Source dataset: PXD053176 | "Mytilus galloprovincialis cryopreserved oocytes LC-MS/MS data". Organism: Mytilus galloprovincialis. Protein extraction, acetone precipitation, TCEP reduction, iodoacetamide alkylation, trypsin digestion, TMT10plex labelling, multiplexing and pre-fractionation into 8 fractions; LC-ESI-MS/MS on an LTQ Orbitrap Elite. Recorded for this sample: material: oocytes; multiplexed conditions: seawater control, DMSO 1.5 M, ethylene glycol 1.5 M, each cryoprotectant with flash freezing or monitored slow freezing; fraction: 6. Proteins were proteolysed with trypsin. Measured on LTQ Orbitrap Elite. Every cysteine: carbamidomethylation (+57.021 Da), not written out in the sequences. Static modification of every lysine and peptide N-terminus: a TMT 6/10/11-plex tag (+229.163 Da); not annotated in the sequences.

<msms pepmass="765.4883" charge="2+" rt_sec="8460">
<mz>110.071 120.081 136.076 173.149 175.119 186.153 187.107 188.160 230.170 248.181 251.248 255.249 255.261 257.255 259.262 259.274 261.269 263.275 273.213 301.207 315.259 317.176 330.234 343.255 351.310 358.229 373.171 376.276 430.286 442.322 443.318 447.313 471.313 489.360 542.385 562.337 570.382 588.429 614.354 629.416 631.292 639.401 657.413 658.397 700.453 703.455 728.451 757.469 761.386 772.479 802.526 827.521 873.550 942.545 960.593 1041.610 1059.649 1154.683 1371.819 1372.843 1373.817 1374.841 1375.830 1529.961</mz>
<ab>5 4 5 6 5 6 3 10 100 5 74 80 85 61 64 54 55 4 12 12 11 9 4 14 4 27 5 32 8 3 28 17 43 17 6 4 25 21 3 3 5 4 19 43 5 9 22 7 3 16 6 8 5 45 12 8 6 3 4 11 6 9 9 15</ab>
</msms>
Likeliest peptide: AGLVSAVDVLK, 0.99
Modifications: only the fixed ones; Calculated mass: 1528.9594 Da; Mass error: +1.7 ppm; Share of listed intensity explained: 40%; Cleavages seen: 10 of 10; Taxon: Mytilus galloprovincialis; Measured neutral mass: 1528.962 Da; Residues whose order the peaks leave open: none
Peak assignments:
m/z 376.276: y1
m/z 489.360: y2
m/z 588.429: y3
m/z 703.455: y4
m/z 802.526: y5
m/z 960.593: y7
m/z 301.207: b1
m/z 358.229: b2
m/z 471.313: b3
m/z 570.382: b4
m/z 657.413: b5
m/z 728.451: b6
m/z 827.521: b7
m/z 942.545: b8
m/z 1041.610: b9
m/z 639.401: b5-H2O
m/z 273.213: a1
m/z 330.234: a2
m/z 443.318: a3
m/z 542.385: a4
m/z 629.416: a5
m/z 700.453: a6
m/z 1529.961: p
m/z 373.171: int(SAVD)
m/z 230.170: whole tag